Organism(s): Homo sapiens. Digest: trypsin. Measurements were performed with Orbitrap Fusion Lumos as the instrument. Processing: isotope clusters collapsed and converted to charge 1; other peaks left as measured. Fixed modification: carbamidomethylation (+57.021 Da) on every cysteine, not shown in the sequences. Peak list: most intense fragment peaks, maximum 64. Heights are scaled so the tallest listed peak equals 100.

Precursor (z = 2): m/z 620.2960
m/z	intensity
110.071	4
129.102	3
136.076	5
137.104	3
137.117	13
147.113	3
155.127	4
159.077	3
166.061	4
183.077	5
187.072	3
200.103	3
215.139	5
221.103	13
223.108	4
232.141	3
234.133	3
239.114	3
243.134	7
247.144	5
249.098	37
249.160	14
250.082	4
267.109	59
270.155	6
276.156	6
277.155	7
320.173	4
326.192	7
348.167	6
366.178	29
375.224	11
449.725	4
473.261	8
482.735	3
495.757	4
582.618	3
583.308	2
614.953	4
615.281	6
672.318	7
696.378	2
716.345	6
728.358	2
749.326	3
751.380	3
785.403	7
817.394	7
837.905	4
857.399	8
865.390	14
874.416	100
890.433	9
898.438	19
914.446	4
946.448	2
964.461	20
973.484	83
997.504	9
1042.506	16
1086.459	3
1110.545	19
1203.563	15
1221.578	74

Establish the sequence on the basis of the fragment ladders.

At charge 2+, a precursor m/z of 620.2960 gives a neutral mass of 1238.577 Da.

The y series goes from the C-terminus, and its starting value is water plus a proton (19.018):
y1 155.127: +136.109 = K(+8.01)
y3 326.192: +171.065 = a gap that may be G + N (this step gives no order)
y4 473.261: +147.069 = F
y6 716.345: +243.084 = a gap that may be D + Q, or E + N, or G + W (this step gives no order)
y7 817.394: +101.049 = T
y8 874.416: +57.022 = G
y9 973.484: +99.068 = V
y10 1110.545: +137.061 = H
Last y ion to whole peptide (MH+): 129.04 = E

With a proton (1.007) as the starting point, the b ladder from the N-terminus reads:
b2 267.109: +266.102 = a gap that may be E + H (this step gives no order)
b3 366.178: +99.069 = V

These singly charged ions give only part of the sequence: EHVGT[243.084]F[171.065]K(+8.01).

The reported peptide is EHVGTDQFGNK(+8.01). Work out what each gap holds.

DQ weighs 243.086, for the gap of 243.084.
GN weighs 171.064, for the gap of 171.065.
The peptide's calculated mass is 1238.577 Da.

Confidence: very high, 99%
Ions assigned: 110.071 (immonium H) | 137.117 (y1-H2O) | 155.127 (y1) | 159.077 (GT internal) | 239.114 (a2) | 249.098 (b2-H2O) | 267.109 (b2) | 326.192 (y3) | 348.167 (b3-H2O) | 366.178 (b3) | 473.261 (y4) | 716.345 (y6) | 749.326 (b7-H2O) | 817.394 (y7) | 874.416 (y8) | 973.484 (y9) | 1110.545 (y10)